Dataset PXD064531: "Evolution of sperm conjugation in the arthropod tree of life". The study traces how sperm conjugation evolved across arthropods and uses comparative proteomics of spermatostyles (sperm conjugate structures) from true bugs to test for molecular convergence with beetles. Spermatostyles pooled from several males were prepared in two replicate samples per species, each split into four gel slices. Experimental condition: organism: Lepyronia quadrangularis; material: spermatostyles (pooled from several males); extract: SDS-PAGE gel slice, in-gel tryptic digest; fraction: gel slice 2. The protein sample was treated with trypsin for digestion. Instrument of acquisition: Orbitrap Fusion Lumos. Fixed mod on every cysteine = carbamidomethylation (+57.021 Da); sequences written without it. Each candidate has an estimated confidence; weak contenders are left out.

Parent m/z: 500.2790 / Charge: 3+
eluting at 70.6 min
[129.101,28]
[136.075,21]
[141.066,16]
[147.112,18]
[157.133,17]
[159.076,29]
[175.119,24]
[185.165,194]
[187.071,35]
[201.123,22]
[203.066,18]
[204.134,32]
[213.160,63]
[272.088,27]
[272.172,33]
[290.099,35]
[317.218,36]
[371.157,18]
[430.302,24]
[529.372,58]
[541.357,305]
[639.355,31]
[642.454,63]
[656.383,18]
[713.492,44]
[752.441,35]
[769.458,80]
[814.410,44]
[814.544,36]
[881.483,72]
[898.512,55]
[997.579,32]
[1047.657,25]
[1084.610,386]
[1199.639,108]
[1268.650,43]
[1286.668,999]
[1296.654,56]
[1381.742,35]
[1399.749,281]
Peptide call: VLSDSVELDLRPR (prob. 0.99)
Modified residues: none
Theoretical neutral mass: 1497.8151 Da
Matched intensity: 81%
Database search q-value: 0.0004
Precursor neutral mass: 1497.815 Da
Order not shown by the fragments: E7-L8, L10-R11
Fragment ions: y11 = 1286.668 | y9 = 1084.610 | y4 = 541.357 | y12 = 1399.749 | a2 = 185.165 | y10 = 1199.639 | y7-NH3 = 881.483 | b2 = 213.160 | y7 = 898.512 | y11-H2O = 1268.650 | y6-NH3 = 752.441 | internal SDS = 290.099 | y12-H2O = 1381.742 | y2 = 272.172 | y8 = 997.579 | y5-NH3 = 639.355 | internal SDS-H2O = 272.088 | y1 = 175.119 | internal LS = 201.123 | internal SD = 203.066 | y5 = 656.383